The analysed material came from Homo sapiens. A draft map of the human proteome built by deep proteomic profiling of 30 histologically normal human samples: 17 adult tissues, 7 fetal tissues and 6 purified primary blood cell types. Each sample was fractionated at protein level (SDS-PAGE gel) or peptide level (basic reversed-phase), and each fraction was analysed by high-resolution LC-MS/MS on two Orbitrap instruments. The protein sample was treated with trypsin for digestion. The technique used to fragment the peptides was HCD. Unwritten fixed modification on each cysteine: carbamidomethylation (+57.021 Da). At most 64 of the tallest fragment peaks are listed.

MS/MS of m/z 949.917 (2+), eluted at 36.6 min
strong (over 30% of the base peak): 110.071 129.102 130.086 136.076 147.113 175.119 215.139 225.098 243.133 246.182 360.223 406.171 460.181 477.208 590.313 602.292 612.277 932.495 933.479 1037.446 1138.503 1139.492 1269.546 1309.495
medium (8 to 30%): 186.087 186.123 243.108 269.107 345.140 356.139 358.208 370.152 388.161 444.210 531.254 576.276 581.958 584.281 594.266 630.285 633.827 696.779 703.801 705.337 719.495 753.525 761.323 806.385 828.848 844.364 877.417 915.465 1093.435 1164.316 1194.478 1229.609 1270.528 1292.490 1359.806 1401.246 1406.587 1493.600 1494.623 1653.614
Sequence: EIYSHMTCATDTQ[Deamidated]NVK (more likely than not); or EIYSHMTCATDTQN[Deamidated]VK (less likely)
The site of the modification is ambiguous.
Precursor neutral mass: 1897.819 Da
Identified fragments for the leading candidate: 110.07 [immonium H], 129.10 [y1-H2O+], 130.09 [y1-NH3+], 136.08 [immonium Y], 147.11 [y1+], 215.14 [a2+], 225.10 [internal SH], 243.13 [b2+], 246.18 [y2+], 269.11 [internal HM], 345.14 [internal TQ[Deamidated]N], 356.14 [internal SHM], 360.22 [y3+], 370.15 [internal HMT], 388.16 [internal YSH], 590.31 [y5+], 602.29 [a5+], 612.28 [b5-H2O+], 630.29 [b5+], 696.78 [b12-H2O++], 703.80 [y12++], 705.34 [y6+], 761.32 [b6+], 806.39 [y7+], 828.85 [y14++], 844.36 [b7-H2O+], 877.42 [y8+], 1037.45 [y9+], 1093.44 [b9+], 1138.50 [y10+], 1194.48 [b10+], 1269.55 [y11+], 1309.50 [b11+], 1406.59 [y12+], 1493.60 [y13+], 1653.61 [b14+]